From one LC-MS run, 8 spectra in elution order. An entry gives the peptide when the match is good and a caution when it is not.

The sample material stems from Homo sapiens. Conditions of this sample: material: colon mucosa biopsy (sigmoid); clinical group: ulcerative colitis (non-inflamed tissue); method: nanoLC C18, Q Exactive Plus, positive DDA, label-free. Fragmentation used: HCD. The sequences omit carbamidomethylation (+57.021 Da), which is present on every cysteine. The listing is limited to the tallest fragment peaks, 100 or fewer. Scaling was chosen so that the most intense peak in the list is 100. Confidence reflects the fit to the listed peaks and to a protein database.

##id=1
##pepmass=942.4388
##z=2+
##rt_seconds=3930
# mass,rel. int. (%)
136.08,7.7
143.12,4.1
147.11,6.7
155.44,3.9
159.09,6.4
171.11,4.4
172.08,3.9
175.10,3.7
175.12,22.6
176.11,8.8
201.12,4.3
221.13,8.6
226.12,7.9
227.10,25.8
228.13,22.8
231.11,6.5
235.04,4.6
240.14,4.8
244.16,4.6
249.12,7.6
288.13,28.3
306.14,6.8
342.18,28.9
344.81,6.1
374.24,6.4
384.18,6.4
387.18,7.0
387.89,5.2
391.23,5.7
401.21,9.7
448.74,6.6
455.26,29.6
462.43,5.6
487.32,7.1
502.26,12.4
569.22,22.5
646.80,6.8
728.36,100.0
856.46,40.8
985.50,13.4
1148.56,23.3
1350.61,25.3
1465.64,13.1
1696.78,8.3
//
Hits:
* FTGIDSDYEKPETPER | 99%
Calculated mass: 1882.8585 Da | Intensity explained: 63% | From protein: Bifunctional 3'-phosphoadenosine 5'-phosphosulfate synthase 2 (PAPSS2, O95340) | Location: 175-190 | Taxon: Homo sapiens | Observed mass: 1882.863 Da
Annotation: 136.08: Imm-Y, 143.12: int GI-CO, 171.11: int GI, 175.12: y1, 221.13: a2, 227.10: int PE, 231.11: b2-H2O, 249.12: b2, 288.13: b3-H2O, 306.14: b3, 384.18: y3-NH3, 387.18: int TGID, 401.21: y3, 502.26: y4, 728.36: y6, 856.46: y7, 985.50: y8, 1148.56: y9, 1350.61: y11, 1465.64: y12

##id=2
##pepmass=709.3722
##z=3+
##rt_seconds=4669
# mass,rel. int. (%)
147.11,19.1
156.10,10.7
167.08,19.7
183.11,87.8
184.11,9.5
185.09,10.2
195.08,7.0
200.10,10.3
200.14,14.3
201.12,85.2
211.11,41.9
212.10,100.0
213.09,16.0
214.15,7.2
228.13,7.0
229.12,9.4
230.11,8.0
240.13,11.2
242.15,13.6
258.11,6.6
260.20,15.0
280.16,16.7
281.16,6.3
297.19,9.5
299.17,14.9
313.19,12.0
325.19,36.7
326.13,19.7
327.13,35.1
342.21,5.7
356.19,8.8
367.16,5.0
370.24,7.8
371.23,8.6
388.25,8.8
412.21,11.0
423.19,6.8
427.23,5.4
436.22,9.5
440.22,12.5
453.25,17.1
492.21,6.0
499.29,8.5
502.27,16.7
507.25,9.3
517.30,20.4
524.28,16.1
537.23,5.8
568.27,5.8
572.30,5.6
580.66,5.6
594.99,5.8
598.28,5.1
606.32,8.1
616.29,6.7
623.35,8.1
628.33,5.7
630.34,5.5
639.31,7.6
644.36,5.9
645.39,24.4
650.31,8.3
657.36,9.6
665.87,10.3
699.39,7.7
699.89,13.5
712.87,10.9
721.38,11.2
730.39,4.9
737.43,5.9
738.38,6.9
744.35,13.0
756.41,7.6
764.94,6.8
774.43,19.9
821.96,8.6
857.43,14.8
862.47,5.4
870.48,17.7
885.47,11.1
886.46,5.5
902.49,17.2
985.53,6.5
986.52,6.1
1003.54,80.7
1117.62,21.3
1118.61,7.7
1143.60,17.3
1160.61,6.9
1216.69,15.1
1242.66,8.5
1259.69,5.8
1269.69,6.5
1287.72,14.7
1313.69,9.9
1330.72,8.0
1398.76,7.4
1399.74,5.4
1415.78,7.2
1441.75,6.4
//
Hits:
* EVDPNIQAVR[Deamidated]TQEKEQIK | 99%
Calculated mass: 2125.1015 Da | Intensity explained: 52% | From protein: Keratin, type II cytoskeletal 8 (KRT8, P05787) | Location: 79-96 | Taxon: Homo sapiens | Observed mass: 2125.095 Da
Annotation: 147.11: y1, 201.12: a2, 211.11: b2-H2O, 229.12: b2, 260.20: y2, 299.17: int QAV, 313.19: int IQA, 325.19: int PNI, 326.13: b3-H2O, 327.13: int DPN, 356.19: int NIQ, 370.24: y3-H2O, 371.23: y3-NH3, 388.25: y3, 423.19: b4-H2O, 427.23: int NIQA, 440.22: int DPNI, 453.25: int PNIQ, 499.29: y4-H2O, 502.27: y8^2+, 517.30: y4, 524.28: int PNIQA, 537.23: b5-H2O, 572.30: y9-NH3^2+, 594.99: y15^3+, 623.35: int PNIQAV, 630.34: y10^2+, 645.39: y5, 650.31: b6-H2O, 657.36: y11-NH3^2+, 665.87: y11^2+, 721.38: y12-NH3^2+, 756.41: y6-H2O, 774.43: y6, 885.47: y7-NH3, 902.49: y7, 985.53: y8-H2O, 986.52: y8-NH3, 1003.54: y8, 1143.60: y9-NH3, 1160.61: y9, 1242.66: y10-NH3, 1259.69: y10, 1313.69: y11-NH3, 1330.72: y11, 1441.75: y12-NH3

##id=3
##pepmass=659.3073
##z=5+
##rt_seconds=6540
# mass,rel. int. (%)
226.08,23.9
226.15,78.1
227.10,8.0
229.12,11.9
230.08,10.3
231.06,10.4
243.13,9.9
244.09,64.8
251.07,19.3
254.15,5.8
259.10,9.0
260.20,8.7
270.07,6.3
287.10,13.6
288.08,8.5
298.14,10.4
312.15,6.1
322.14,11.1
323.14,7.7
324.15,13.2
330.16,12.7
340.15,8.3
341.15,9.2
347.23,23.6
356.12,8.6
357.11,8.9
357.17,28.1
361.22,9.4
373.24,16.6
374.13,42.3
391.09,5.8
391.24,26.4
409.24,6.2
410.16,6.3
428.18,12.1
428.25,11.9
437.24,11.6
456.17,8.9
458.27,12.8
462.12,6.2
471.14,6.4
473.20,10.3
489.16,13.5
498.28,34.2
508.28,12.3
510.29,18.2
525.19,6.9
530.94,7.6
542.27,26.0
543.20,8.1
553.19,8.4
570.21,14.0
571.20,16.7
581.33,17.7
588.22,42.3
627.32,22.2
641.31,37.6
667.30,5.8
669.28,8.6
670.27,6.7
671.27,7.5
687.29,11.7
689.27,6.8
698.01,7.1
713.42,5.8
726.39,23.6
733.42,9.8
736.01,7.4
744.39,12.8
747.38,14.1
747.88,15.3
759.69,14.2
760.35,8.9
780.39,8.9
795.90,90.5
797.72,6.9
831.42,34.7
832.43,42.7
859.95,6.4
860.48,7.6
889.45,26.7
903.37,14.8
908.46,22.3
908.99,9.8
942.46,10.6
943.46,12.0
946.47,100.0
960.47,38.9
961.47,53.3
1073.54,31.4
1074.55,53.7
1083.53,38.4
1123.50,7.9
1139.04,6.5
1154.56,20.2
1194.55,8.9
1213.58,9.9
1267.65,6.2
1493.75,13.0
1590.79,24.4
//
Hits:
* DSGNDVTDIADDGCPK[Acetyl]PPEIAHGYVEHSVR | 90%
Calculated mass: 3291.4738 Da | Intensity explained: 41% | From protein: Haptoglobin (HP, P00738) | Location: 20-49 | Taxon: Homo sapiens | Observed mass: 3291.500 Da
Annotation: 259.10: int SGN, 287.10: int GND, 288.08: int DDG, 312.15: int TDI-H2O, 324.15: int PPE, 330.16: int TDI, 356.12: b4-H2O, 357.11: b4-NH3, 361.22: y3, 374.13: b4, 437.24: int PPEI, 471.14: b5-H2O, 489.16: b5, 498.28: y4, 508.28: int PPEIA, 530.94: y14^3+, 542.27: y9^2+, 570.21: b6-H2O, 571.20: b6-NH3, 588.22: b6, 627.32: y5, 671.27: b7-H2O, 689.27: b7, 726.39: y6, 747.38: y13^2+, 747.88: y13^2+ iso1, 795.90: y14^2+, 889.45: y7, 946.47: y8, 1083.53: y9, 1154.56: y10, 1267.65: y11, 1493.75: y13, 1590.79: y14

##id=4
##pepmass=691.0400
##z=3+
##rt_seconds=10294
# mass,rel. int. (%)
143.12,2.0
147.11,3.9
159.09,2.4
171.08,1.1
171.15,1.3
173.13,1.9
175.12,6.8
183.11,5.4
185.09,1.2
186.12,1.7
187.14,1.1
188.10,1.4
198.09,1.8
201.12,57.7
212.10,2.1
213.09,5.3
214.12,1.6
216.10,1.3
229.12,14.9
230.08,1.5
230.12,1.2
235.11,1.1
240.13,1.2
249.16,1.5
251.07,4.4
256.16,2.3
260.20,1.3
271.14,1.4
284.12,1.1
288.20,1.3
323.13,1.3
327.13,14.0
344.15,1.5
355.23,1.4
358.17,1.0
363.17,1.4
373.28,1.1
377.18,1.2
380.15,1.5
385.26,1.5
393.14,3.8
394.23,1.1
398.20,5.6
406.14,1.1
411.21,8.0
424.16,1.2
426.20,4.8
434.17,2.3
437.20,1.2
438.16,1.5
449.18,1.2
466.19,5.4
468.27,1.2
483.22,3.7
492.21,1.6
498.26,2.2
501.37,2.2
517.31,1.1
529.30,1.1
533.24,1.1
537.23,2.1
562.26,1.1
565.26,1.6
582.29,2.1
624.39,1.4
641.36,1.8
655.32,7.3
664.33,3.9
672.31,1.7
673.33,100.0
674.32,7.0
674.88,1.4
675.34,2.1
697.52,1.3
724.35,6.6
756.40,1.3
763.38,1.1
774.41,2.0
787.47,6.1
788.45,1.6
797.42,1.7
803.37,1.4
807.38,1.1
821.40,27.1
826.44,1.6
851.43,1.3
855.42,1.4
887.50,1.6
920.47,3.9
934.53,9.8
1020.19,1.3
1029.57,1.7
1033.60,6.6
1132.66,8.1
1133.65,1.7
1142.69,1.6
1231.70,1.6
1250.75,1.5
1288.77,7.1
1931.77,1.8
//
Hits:
* N[Deamidated]LEPDNVGVVVFGNDKLIK | 99%
Calculated mass: 2070.0997 Da | Intensity explained: 35% | From protein: ATP synthase F(1) complex subunit alpha, mitochondrial (ATP5F1A, P25705) | Location: 108-126 | Taxon: Homo sapiens | Observed mass: 2070.098 Da
Annotation: 147.11: y1, 187.14: y3^2+, 201.12: a2, 229.12: b2, 256.16: int VGV, 260.20: y2, 271.14: int NVG, 327.13: int PDN, 355.23: int VGVV, 358.17: b3, 373.28: y3, 394.23: y7^2+, 426.20: int PDNV, 434.17: int FGND, 437.20: b4-H2O, 483.22: int PDNVG, 501.37: y4, 517.31: y9^2+, 582.29: int PDNVGV, 787.47: y7, 934.53: y8, 1033.60: y9, 1132.66: y10, 1288.77: y12

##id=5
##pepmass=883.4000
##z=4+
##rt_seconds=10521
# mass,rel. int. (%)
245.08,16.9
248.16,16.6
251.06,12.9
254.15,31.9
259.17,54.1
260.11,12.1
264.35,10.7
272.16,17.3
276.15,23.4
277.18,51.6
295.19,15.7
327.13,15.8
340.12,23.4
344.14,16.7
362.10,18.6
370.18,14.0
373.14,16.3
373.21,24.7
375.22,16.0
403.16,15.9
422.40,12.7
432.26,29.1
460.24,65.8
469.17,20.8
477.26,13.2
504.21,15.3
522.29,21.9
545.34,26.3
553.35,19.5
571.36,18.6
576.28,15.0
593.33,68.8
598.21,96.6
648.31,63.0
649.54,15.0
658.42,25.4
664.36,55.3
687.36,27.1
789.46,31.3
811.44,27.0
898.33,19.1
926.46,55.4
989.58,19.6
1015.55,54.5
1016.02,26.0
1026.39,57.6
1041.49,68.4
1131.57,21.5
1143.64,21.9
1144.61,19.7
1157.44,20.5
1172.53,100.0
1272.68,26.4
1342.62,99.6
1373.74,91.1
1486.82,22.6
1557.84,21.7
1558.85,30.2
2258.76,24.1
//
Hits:
* DSHEEWNQMQSQ[Deamidated]EDEVAITEQDLELIKER | 40%
* DSHEEWNQMQ[Deamidated]SQEDEVAITEQDLELIKER | 35%
* DSHEEWNQMQSQEDEVAITEQDLELIKER picked at isotope +1 | 25%
From protein: Syntaxin-12 (STX12, Q86Y82) | Location: 156-184 | Taxon: Homo sapiens | Observed mass: 3529.571 Da
Annotation for the leading candidate: 340.12: b3, 344.14: int DEV, 373.14: int EQD, 432.26: y3, 469.17: b4, 545.34: y4, 598.21: b5, 658.42: y5, 687.36: y11^2+, 898.33: b7, 1026.39: b8, 1143.64: y9, 1157.44: b9, 1272.68: y10, 1373.74: y11, 1486.82: y12, 1557.84: y13, 1558.85: y13 iso1

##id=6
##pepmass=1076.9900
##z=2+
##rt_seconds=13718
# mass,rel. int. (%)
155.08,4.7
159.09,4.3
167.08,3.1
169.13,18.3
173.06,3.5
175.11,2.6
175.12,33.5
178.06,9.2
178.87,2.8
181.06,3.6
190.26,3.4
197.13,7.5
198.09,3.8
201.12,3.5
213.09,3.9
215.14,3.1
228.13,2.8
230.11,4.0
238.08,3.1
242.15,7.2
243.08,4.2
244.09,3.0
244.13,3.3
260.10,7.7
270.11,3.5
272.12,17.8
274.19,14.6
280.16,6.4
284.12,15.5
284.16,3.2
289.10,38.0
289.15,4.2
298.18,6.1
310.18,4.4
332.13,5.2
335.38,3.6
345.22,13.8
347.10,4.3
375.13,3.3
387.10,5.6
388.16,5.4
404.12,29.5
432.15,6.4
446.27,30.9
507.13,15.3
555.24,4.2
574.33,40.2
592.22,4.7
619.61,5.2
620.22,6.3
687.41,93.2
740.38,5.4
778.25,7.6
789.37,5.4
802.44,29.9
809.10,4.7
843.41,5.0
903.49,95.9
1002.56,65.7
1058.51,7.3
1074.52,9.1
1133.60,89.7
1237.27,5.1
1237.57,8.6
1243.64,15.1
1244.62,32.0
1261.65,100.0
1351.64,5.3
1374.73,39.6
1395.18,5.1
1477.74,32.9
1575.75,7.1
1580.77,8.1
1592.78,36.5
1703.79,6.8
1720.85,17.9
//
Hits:
* DVCQDCIQMVTDIQTAVR picked at isotope +1 | 90%
Calculated mass: 2150.9759 Da | Intensity explained: 65% | From protein: Prosaposin (PSAP, P07602) | Location: 196-213 | Taxon: Homo sapiens | Observed mass: 2151.965 Da (M+1 peak)
Annotation: 175.12: y1, 201.12: int VT, 230.11: int QT, 242.15: int IQ, 244.09: int QD, 260.10: int VC, 274.19: y2, 289.10: int CQ, 345.22: y3, 375.13: b3, 388.16: int VCQ, 446.27: y4, 574.33: y5, 687.41: y6, 778.25: b6, 802.44: y7, 903.49: y8, 1002.56: y9, 1133.60: y10, 1243.64: y11-H2O, 1244.62: y11-NH3, 1261.65: y11, 1374.73: y12

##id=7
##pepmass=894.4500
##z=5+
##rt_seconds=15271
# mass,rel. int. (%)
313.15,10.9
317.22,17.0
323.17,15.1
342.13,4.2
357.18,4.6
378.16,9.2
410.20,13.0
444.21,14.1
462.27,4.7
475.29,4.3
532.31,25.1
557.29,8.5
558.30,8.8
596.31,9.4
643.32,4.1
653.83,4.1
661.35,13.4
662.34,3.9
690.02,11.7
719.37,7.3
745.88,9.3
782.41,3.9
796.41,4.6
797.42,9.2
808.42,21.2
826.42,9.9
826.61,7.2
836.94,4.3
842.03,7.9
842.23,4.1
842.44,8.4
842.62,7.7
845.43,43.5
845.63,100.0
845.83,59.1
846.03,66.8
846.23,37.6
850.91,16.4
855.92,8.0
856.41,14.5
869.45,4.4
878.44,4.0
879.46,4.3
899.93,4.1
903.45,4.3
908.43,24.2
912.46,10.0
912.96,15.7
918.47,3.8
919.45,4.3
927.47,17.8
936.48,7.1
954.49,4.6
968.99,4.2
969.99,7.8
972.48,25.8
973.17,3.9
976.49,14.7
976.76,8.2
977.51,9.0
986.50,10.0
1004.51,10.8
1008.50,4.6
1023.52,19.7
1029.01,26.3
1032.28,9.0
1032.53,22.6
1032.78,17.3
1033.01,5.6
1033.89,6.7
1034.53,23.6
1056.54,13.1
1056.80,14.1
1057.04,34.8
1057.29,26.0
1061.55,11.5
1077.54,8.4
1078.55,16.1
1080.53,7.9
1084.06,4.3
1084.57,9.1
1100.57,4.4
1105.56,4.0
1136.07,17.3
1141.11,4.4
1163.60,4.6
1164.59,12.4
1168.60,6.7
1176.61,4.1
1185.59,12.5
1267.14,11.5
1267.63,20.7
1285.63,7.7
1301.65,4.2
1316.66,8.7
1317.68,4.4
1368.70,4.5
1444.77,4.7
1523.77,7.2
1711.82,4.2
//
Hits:
* DEPPQSPWDRVKDLATVYVDVLKDSGRDYVSQFEGSALGK picked at isotope +1 | 90%
Calculated mass: 4466.2030 Da | Intensity explained: 52% | From protein: Apolipoprotein A-I (APOA1, P02647) | Location: 25-64 | Taxon: Homo sapiens | Observed mass: 4467.214 Da (M+1 peak)
Annotation: 313.15: int PQS, 317.22: y3, 323.17: int PPQ, 342.13: b3, 378.16: int YVD, 410.20: int PPQS, 475.29: y5, 532.31: y6, 643.32: y12^2+, 661.35: y7, 719.37: y20^3+, 808.42: y8, 845.43: y38^5+, 845.63: y38^5+ iso1, 845.83: y38^5+ iso2, 846.03: y38^5+ iso3, 850.91: y16^2+, 899.93: y17-NH3^2+, 908.43: y17^2+, 918.47: y9-H2O, 919.45: y9-NH3, 936.48: y9, 972.48: y18^2+, 973.17: y27^3+, 1023.52: y10, 1029.01: y19^2+, 1078.55: y20^2+, 1105.56: y11-NH3, 1136.07: y21^2+, 1176.61: y22-H2O^2+, 1185.59: y22^2+, 1267.14: y23^2+, 1267.63: y12-H2O, 1285.63: y12, 1316.66: y24^2+, 1317.68: b23-H2O^2+

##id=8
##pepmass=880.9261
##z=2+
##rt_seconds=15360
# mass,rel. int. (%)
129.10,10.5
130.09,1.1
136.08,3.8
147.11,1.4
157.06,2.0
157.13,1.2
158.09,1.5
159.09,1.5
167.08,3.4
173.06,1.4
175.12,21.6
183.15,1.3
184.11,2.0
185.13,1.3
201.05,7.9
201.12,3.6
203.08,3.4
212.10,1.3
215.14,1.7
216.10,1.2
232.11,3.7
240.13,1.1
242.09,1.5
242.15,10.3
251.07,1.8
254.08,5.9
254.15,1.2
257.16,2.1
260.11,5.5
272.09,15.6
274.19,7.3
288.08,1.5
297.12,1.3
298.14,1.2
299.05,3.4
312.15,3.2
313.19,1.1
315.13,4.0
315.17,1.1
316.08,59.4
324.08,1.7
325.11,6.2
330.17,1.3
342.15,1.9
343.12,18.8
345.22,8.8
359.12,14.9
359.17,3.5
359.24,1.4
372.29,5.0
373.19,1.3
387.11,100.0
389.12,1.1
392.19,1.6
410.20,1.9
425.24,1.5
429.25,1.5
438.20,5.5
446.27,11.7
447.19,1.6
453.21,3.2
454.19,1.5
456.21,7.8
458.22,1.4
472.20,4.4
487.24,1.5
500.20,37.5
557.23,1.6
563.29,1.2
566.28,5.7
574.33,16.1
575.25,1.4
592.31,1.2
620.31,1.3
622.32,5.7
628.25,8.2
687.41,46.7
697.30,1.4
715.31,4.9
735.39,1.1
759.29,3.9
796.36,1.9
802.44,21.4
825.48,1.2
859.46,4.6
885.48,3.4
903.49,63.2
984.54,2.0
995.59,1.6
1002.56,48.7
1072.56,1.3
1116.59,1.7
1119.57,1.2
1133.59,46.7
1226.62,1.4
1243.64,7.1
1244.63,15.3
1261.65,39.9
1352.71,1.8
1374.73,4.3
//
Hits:
* [Gln->pyro-Glu]-QDCIQMVTDIQTAVR | 90%
Calculated mass: 1759.8233 Da | Intensity explained: 50% | From protein: Prosaposin (PSAP, P07602) | Location: 199-213 | Taxon: Homo sapiens | Observed mass: 1759.838 Da
Annotation: 158.09: y1-NH3, 175.12: y1, 201.12: int VT, 232.11: int QM-CO, 242.15: int IQ, 257.16: y2-NH3, 260.11: int QM, 274.19: y2, 312.15: int TDI-H2O, 330.17: int TDI, 345.22: y3, 359.17: int QMV, 373.19: int IQM, 429.25: y4-NH3, 446.27: y4, 447.19: int MVTD, 458.22: int TDIQ, 574.33: y5, 622.32: y11-H2O^2+, 687.41: y6, 802.44: y7, 885.48: y8-H2O, 903.49: y8, 984.54: y9-H2O, 1002.56: y9, 1133.59: y10, 1243.64: y11-H2O, 1244.63: y11-NH3, 1261.65: y11, 1374.73: y12